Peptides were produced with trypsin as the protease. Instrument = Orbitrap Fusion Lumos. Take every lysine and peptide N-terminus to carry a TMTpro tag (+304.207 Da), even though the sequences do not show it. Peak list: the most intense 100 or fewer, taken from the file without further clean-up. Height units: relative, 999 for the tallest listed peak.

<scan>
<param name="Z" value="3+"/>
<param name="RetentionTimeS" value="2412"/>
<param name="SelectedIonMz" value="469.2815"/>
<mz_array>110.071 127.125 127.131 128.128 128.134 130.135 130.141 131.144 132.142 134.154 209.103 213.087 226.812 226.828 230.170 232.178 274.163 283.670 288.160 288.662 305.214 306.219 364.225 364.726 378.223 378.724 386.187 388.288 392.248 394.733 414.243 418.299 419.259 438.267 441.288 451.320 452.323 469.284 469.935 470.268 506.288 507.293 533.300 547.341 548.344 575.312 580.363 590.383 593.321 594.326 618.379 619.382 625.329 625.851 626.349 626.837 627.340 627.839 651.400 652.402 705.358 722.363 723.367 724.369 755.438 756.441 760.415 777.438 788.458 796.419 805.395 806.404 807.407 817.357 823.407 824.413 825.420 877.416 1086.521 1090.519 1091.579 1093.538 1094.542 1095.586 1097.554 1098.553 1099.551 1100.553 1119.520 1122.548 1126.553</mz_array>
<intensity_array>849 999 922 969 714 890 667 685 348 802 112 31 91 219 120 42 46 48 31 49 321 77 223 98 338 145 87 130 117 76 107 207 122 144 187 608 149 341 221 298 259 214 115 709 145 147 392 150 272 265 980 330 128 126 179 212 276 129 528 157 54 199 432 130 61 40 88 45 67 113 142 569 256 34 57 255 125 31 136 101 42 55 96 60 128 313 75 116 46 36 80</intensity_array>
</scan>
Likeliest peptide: LQ[Deamidated]AHAEK [very strong]
Bonds covered: 6 of 6
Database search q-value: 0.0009
Neutral mass: 1404.823 Da
Fragment assignments:
* 110.07 = imm H
* 127.13 = tag reporter
* 127.13 = tag reporter
* 128.13 = tag reporter
* 128.13 = tag reporter
* 130.14 = tag reporter
* 130.14 = tag reporter
* 131.14 = tag reporter
* 132.14 = tag reporter
* 134.15 = tag reporter
* 209.10 = internal-AH
* 305.21 = intact tag
* 306.22 = intact tag M+1
* 378.22 = b(4)++
* 378.72 = b(4)++ M+1
* 394.73 = y(4)++
* 418.30 = b(1)
* 451.32 = y(1)
* 452.32 = y(1) M+1
* 469.28 = p+++
* 547.34 = b(2)
* 548.34 = b(2) M+1
* 580.36 = y(2)
* 590.38 = a(3)
* 618.38 = b(3)
* 619.38 = b(3) M+1
* 651.40 = y(3)
* 652.40 = y(3) M+1
* 755.44 = b(4)
* 756.44 = b(4) M+1
* 788.46 = y(4)